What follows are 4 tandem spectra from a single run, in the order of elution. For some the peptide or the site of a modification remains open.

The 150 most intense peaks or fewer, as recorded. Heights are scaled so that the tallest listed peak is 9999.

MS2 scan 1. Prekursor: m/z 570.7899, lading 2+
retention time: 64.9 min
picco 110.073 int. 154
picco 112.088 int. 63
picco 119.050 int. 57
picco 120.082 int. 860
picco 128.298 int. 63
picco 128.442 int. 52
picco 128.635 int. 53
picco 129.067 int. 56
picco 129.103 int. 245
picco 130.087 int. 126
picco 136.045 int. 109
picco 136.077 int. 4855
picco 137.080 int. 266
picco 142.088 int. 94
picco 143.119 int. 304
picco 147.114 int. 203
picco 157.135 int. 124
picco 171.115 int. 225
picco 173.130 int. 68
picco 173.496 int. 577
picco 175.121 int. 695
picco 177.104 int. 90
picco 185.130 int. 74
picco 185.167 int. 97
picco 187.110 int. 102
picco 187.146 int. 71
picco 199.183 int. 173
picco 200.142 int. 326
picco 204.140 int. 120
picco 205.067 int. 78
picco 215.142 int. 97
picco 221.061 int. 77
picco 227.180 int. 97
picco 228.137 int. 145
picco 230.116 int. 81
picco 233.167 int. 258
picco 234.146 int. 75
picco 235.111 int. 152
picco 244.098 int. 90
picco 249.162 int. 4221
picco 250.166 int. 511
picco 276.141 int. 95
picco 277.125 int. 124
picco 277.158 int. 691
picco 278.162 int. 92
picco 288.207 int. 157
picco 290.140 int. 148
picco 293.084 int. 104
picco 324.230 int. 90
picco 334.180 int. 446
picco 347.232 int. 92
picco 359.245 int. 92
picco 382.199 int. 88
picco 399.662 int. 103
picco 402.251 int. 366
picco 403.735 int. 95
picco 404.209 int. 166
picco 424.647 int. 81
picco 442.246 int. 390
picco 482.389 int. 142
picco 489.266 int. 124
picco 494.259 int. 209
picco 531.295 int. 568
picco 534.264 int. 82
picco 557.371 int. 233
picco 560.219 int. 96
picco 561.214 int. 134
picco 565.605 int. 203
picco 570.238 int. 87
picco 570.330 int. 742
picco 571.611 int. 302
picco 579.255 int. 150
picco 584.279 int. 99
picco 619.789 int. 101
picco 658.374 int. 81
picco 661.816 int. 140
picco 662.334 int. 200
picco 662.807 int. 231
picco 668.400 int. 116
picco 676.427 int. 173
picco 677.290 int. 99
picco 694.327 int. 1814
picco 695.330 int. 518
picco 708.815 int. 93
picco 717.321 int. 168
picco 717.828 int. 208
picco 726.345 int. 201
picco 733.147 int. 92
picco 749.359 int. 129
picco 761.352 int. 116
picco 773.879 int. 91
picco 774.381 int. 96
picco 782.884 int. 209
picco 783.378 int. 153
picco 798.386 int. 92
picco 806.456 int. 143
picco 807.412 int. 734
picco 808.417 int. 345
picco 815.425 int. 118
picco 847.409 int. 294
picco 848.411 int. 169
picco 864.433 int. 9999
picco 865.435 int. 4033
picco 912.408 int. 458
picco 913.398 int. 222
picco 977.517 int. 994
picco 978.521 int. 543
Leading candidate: YLGLM(+31.99)ENLR
P(correct): 90%
Other candidates: none
Chemical formula: C49H81N13O16S
Theoretical neutral mass: 1139.5645 Da
Precursor error: +0.7 ppm
Cleavages seen: 8 of 8
Precursor neutral mass: 1139.565 Da
Fragment matches: 112.09 [R-NH3 immonium]; 136.08 [Y immonium]; 137.08 [Y immonium isotope]; 143.12 [internal-LG-CO]; 171.12 [internal-LG]; 175.12 [y1+]; 200.14 [internal-NL-CO]; 228.14 [internal-NL]; 244.10 [internal-EN]; 249.16 [a2+]; 250.17 [a2+ isotope]; 277.13 [internal-LM(+31.99)]; 277.16 [b2+]; 278.16 [b2+ isotope]; 288.21 [y2+]; 293.08 [internal-M(+31.99)E]; 334.18 [b3+]; 402.25 [y3+]; 404.21 [y6++]; 489.27 [y8++]; 531.30 [y4+]; 694.33 [y5+]; 695.33 [y5+ isotope]; 807.41 [y6+]; 808.42 [y6+ isotope]; 847.41 [y7-NH3+]; 848.41 [y7-NH3+ isotope]; 864.43 [y7+]; 865.44 [y7+ isotope]; 977.52 [y8+]; 978.52 [y8+ isotope]

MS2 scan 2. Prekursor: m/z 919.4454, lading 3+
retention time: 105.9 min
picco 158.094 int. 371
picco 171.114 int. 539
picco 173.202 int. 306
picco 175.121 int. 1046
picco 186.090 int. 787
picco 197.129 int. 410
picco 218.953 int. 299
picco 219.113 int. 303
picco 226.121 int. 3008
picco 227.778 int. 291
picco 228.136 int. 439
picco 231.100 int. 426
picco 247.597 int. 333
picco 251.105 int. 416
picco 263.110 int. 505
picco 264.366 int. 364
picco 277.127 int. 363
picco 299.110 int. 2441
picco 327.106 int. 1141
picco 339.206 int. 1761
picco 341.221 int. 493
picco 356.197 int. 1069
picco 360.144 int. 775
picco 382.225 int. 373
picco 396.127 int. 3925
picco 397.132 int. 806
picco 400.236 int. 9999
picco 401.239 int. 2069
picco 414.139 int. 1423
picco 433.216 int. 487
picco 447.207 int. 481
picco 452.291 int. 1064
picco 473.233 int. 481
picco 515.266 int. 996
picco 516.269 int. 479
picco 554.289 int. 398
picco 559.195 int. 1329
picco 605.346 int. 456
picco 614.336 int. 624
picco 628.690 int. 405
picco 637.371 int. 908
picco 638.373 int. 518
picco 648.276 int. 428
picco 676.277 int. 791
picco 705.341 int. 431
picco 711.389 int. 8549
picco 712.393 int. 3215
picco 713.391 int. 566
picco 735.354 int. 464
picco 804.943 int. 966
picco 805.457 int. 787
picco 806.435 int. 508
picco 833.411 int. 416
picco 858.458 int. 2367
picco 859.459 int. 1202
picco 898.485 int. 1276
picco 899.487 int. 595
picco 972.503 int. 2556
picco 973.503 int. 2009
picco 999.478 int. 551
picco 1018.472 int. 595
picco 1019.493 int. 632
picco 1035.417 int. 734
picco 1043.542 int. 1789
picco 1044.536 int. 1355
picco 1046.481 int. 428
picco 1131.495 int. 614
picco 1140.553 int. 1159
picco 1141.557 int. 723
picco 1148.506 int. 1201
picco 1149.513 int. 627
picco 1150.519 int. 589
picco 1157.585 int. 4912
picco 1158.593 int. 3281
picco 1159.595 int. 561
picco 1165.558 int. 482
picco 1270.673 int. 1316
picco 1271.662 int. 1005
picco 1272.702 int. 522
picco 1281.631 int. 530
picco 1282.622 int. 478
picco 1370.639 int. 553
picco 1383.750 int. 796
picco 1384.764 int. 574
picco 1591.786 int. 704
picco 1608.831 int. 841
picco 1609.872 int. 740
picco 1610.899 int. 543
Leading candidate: M(+31.99)YSYVTEELPQLINANFPVDPQR
P(correct): 85%
Other candidates: none
Chemical formula: C123H186N30O40S
Theoretical neutral mass: 2755.3163 Da
Precursor error: -0.7 ppm
Cleavages seen: 16 of 22
Precursor neutral mass: 2755.314 Da
Fragment matches: 158.09 [y1-NH3+]; 175.12 [y1+]; 186.09 [internal-NA]; 226.12 [internal-PQ]; 228.14 [internal-IN]; 231.10 [internal-TE]; 251.11 [internal-YS]; 299.11 [a2+]; 327.11 [b2+]; 339.21 [internal-LPQ]; 341.22 [internal-LIN]; 356.20 [y6++]; 360.14 [internal-TEE]; 382.23 [y3-H2O+]; 396.13 [b3-H2O+]; 397.13 [b3-H2O+ isotope]; 400.24 [y3+]; 401.24 [y3+ isotope]; 414.14 [b3+]; 447.21 [internal-NANF]; 452.29 [internal-LPQL]; 473.23 [internal-TEEL]; 515.27 [y4+]; 516.27 [y4+ isotope]; 559.20 [b4-H2O+]; 614.34 [y5+]; 648.28 [a5+]; 676.28 [b5+]; 711.39 [y6+]; 712.39 [y6+ isotope]; 713.39 [y6+ 2nd isotope]; 804.94 [y14++]; 858.46 [y7+]; 859.46 [y7+ isotope]; 972.50 [y8+]; 973.50 [y8+ isotope]; 1035.42 [b8+]; 1043.54 [y9+]; 1140.55 [y10-NH3+]; 1141.56 [y10-NH3+ isotope]; 1148.51 [b9+]; 1149.51 [b9+ isotope]; 1150.52 [b9+ 2nd isotope]; 1157.59 [y10+]; 1158.59 [y10+ isotope]; 1159.60 [y10+ 2nd isotope]; 1270.67 [y11+]; 1383.75 [y12+]; 1384.76 [y12+ isotope]

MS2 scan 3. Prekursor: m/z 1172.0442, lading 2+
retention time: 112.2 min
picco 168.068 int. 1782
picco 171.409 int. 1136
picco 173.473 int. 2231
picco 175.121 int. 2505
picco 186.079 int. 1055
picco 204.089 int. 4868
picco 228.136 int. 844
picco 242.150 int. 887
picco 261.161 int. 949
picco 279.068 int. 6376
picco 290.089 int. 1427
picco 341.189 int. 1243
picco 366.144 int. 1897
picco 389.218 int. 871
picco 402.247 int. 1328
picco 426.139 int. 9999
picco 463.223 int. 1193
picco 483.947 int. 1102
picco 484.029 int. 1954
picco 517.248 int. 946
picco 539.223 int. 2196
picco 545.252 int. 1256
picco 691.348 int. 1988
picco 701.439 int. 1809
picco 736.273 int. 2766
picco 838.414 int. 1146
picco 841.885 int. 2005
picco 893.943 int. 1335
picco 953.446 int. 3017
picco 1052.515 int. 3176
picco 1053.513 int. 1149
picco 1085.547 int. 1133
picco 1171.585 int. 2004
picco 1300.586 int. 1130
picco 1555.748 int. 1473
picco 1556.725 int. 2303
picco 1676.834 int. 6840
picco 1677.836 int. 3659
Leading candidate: DM(+31.99)FLQPDLDALVDFSTNNQK
P(correct): 40%
Other candidates: none
Precursor neutral mass: 2342.074 Da
Fragment matches: 261.16 [internal-FL]; 279.07 [b2+]; 389.22 [y3+]; 426.14 [b3+]; 539.22 [b4+]; 691.35 [y6+]; 838.41 [y7+]; 893.94 [y16-H2O++]; 953.45 [y8+]; 1052.52 [y9+]; 1053.51 [y9+ isotope]; 1676.83 [y15+]; 1677.84 [y15+ isotope]

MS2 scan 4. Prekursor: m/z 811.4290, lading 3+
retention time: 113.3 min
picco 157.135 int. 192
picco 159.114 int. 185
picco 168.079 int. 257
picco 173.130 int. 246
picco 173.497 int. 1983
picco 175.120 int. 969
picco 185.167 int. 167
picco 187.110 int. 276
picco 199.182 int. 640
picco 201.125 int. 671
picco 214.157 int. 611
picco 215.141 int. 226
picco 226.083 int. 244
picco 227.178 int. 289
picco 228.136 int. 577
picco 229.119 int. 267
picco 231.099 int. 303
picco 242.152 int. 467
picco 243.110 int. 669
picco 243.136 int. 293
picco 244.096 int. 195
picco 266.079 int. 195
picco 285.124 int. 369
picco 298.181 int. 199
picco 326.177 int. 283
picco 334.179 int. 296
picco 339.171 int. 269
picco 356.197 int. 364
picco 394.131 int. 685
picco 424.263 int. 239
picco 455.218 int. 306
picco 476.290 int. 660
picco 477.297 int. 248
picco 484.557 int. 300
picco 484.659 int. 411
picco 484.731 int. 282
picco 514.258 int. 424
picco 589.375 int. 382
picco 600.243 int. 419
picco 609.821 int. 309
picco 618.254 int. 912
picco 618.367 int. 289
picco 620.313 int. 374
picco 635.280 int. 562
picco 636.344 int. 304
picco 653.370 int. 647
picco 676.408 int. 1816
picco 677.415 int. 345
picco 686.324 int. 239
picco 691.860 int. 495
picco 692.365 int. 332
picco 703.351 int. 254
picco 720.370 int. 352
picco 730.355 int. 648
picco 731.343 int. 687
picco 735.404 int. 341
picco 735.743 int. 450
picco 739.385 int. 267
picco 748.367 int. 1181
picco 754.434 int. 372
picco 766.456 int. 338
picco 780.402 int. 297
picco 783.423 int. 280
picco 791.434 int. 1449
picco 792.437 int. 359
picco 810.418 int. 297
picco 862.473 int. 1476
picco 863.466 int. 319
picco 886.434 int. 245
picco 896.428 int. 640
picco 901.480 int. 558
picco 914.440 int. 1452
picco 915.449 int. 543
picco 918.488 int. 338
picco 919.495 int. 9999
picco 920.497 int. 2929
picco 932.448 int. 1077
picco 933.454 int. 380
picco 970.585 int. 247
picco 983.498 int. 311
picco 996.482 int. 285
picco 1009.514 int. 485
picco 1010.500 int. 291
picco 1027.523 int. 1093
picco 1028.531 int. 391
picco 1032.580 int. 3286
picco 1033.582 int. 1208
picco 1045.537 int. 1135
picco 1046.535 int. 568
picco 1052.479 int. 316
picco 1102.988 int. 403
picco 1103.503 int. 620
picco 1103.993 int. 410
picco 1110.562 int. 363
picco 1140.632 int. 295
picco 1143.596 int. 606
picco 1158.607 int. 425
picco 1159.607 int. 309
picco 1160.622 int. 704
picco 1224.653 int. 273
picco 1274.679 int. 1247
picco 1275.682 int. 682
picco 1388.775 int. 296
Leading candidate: QLTEM(+31.99)LPSILNQLGADSLTSLR
P(correct): 90%
Other candidates: none
Chemical formula: C103H178N28O37S
Theoretical neutral mass: 2431.2628 Da
Precursor error: +1.0 ppm
Cleavages seen: 15 of 21
Precursor neutral mass: 2431.265 Da
Fragment matches: 173.13 [internal-SI-CO]; 175.12 [y1+]; 199.18 [internal-IL-CO]; 201.13 [internal-SI]; 214.16 [a2+]; 215.14 [internal-LT]; 227.18 [internal-IL]; 228.14 [internal-LN]; 231.10 [internal-TE]; 242.15 [b2+]; 243.11 [internal-NQ]; 244.10 [internal-GAD]; 298.18 [internal-LPS]; 326.18 [b3-NH3+]; 356.20 [internal-LNQ]; 394.13 [internal-TEM(+31.99)]; 455.22 [b4-NH3+]; 476.29 [y4+]; 477.30 [y4+ isotope]; 589.38 [y5+]; 618.25 [b5-NH3+]; 635.28 [b5+]; 653.37 [internal-PSILNQ]; 676.41 [y6+]; 677.42 [y6+ isotope]; 720.37 [a6+]; 730.36 [b6-H2O+]; 731.34 [b6-NH3+]; 748.37 [b6+]; 791.43 [y7+]; 792.44 [y7+ isotope]; 862.47 [y8+]; 901.48 [y9-H2O+]; 914.44 [b8-H2O+]; 915.45 [b8-H2O+ isotope]; 919.50 [y9+]; 920.50 [y9+ isotope]; 932.45 [b8+]; 933.45 [b8+ isotope]; 1027.52 [b9-H2O+]; 1028.53 [b9-H2O+ isotope]; 1032.58 [y10+]; 1033.58 [y10+ isotope]; 1045.54 [b9+]; 1046.54 [b9+ isotope]; 1143.60 [y11-NH3+]; 1158.61 [b10+]; 1159.61 [b10+ isotope]; 1160.62 [y11+]; 1274.68 [y12+]; 1275.68 [y12+ isotope]

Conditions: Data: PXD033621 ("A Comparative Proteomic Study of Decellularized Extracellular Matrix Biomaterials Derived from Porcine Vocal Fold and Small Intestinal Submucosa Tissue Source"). Sampled organism(s): Sus scrofa. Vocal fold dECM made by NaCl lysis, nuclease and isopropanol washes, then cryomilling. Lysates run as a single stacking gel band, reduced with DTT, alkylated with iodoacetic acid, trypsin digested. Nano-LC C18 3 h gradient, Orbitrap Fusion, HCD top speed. Sample details: material: small intestinal submucosa; treatment: decellularized (commercial). Proteolytic enzyme: trypsin. These spectra were measured on Orbitrap Fusion.